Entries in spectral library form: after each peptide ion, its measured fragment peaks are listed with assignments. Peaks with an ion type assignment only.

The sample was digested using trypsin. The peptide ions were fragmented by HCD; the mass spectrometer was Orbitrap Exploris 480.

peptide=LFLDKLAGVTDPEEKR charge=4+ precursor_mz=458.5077
'120.081': 598 [imm. F] / '158.094': 138 [y1-NH3] / '175.120': 397 [y1] / '233.166': 605 [a2]
'261.160': 198 [b2] / '303.215': 103 [y2] / '329.681': 999 [y5++] / '432.261': 155 [y3]
'437.719': 74 [y7++] / '524.292': 74 [y14+++] / '551.282': 96 [y10++] / '561.303': 175 [y4]
'658.354': 693 [y5] / '729.391': 69 [y13++] / '773.382': 147 [y6] / '874.432': 155 [y7]
Confidence in the match: high, 99%

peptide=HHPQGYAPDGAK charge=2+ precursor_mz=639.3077
'110.072': 261 [imm. H] / '129.103': 70 [y1-H2O] / '130.087': 31 [y1-NH3] / '147.114': 47 [y1]
'218.152': 23 [y2] / '235.121': 29 [internal HP] / '247.132': 150 [a2] / '275.127': 780 [b2]
'275.172': 117 [y3] / '341.149': 17 [internal APDG] / '446.209': 16 [internal PQGY] / '469.243': 22 [y5-H2O]
'487.254': 237 [y5] / '502.250': 94 [y10++] / '517.244': 55 [internal PQGYA] / '558.292': 80 [y6]
'561.775': 87 [y11-H2O++] / '570.778': 183 [y11++] / '778.382': 77 [y8] / '791.357': 39 [b7]
'906.432': 30 [y9] / '985.479': 48 [y10-H2O] / '1003.490': 999 [y10]
Confidence in the match: high, 99%